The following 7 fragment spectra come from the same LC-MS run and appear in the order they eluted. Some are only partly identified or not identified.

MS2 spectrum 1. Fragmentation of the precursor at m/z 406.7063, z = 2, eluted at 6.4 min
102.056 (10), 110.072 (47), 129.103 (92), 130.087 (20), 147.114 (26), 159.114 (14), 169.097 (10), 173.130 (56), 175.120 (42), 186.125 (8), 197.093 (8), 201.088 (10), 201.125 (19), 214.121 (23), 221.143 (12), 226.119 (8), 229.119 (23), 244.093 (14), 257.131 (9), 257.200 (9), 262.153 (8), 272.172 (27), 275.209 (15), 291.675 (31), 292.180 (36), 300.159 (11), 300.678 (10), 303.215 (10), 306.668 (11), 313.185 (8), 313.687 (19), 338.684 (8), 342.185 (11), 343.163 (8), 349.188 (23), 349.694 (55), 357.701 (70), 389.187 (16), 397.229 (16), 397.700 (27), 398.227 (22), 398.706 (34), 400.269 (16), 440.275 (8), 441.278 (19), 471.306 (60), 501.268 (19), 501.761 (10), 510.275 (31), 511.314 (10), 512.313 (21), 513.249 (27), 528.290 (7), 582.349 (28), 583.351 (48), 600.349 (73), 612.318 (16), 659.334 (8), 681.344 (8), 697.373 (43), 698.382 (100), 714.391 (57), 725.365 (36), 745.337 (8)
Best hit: EAVNHSR
Confidence in the match: 55%
Lower-ranked matches: none in contention
Observed mass: 811.398 Da
Identified fragments: 102.06: a1, 110.07: H immonium, 175.12: y1, 201.09: b2, 257.13: y4²⁺, 262.15: y2, 300.16: b3, 306.67: y5²⁺, 342.19: y6²⁺, 397.70: parent-H2O²⁺, 612.32: y5

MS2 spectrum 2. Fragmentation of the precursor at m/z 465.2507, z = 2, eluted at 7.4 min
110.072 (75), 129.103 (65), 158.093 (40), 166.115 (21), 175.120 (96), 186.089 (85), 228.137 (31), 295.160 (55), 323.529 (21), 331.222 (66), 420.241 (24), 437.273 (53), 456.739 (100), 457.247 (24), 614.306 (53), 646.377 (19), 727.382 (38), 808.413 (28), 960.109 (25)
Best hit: unknown
Observed mass: 928.487 Da

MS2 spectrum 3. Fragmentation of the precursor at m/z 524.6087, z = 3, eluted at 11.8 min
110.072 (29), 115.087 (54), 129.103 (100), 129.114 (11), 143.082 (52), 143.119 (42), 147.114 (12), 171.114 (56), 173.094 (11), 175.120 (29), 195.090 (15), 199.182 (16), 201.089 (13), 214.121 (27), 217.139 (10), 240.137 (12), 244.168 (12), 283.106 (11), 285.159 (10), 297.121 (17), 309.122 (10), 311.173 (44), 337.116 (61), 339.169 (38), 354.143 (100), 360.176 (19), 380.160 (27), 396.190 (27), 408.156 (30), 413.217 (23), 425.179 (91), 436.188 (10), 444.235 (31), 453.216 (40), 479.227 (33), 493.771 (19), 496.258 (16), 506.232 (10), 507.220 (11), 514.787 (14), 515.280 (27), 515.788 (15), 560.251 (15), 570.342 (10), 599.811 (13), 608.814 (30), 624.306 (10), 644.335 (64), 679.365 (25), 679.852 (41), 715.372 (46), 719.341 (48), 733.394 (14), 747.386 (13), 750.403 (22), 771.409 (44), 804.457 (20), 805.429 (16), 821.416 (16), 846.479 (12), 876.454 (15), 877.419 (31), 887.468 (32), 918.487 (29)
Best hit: unidentified
Observed mass: 1570.804 Da

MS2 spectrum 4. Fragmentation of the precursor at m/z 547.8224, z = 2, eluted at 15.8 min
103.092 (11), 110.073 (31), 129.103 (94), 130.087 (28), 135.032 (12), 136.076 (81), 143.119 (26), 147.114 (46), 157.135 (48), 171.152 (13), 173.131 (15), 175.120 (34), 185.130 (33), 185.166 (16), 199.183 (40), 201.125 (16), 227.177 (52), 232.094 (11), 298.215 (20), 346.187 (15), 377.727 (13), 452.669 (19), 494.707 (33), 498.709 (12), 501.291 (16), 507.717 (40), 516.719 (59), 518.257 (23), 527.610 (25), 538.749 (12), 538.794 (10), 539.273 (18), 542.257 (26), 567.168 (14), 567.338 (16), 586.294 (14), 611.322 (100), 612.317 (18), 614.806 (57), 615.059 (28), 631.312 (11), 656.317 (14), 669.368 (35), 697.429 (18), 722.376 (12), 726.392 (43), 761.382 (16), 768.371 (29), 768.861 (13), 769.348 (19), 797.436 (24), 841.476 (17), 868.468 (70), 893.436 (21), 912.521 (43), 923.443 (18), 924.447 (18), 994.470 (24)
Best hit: LLAAGPATPQR
Confidence in the match: 85%
Lower-ranked matches: none in contention
Chemical formula: C48H83N15O14
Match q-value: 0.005
Protein: B12-binding domain-containing radical SAM protein (C3Y92_18895, A0A4P6HPH0)
Observed mass: 1093.630 Da
Identified fragments: 175.12: y1, 199.18: a2, 227.18: b2, 298.22: b3, 669.37: y6, 726.39: y7, 797.44: y8, 868.47: y9

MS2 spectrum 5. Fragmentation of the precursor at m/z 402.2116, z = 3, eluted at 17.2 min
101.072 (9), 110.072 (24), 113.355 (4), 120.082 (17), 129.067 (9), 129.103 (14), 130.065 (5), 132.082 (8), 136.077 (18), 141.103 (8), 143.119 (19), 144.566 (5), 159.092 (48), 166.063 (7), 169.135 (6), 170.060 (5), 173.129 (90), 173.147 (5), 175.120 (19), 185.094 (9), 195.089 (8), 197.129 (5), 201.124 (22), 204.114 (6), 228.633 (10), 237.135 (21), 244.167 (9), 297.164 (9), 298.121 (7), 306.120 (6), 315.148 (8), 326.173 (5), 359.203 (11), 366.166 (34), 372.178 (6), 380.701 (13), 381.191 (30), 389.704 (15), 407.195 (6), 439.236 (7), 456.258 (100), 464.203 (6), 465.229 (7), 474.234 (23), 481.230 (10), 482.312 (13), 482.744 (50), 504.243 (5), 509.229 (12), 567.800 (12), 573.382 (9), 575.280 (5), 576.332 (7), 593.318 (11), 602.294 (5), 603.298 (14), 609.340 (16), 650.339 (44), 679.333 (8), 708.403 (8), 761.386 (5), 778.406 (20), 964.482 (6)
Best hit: no confident match
Observed mass: 1203.613 Da

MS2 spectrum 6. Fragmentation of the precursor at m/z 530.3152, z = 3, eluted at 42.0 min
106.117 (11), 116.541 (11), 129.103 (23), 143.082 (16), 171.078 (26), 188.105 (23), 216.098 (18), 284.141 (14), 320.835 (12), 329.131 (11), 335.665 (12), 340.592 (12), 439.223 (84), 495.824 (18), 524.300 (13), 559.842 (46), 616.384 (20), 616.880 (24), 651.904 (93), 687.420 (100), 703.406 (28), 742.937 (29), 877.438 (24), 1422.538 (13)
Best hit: NTAALELLGLVYRR
Confidence in the match: 90%
Lower-ranked matches: none in contention
Chemical formula: C71H121N21O20
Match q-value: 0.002
Protein: Uncharacterized protein (C3Y92_02970, A0A4P6HH09)
Observed mass: 1587.924 Da
Identified fragments: 143.08: internal AA, 188.11: a2, 216.10: b2, 559.84: y9²⁺, 616.38: y10²⁺, 651.90: y11²⁺, 687.42: y12²⁺

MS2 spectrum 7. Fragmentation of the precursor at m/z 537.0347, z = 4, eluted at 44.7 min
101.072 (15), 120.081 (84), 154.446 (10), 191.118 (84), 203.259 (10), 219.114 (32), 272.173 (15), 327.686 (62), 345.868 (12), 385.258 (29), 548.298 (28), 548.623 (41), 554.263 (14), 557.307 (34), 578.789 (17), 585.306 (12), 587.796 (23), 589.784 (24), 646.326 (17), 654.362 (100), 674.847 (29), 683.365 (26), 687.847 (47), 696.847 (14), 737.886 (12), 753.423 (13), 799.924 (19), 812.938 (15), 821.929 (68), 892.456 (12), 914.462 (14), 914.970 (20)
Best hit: none found
Observed mass: 2144.110 Da

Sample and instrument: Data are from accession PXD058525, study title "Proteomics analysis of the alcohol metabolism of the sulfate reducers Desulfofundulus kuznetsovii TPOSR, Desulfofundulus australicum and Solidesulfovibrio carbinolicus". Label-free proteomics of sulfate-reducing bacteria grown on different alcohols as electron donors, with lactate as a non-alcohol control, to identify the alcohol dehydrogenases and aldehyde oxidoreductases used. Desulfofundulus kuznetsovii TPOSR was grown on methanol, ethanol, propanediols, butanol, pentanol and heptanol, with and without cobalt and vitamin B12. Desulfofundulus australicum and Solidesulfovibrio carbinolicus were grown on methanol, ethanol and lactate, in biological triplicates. Sample details: material: cells; genotype: wild type; treatment: electron donor: methanol; dose: 20 mM; medium: sulfate basal medium with cobalt and vitamin B12; time: mid-exponential phase. Peptides were produced with trypsin as the protease. Spectra were acquired by HCD fragmentation; the instrument was Orbitrap Exploris 480.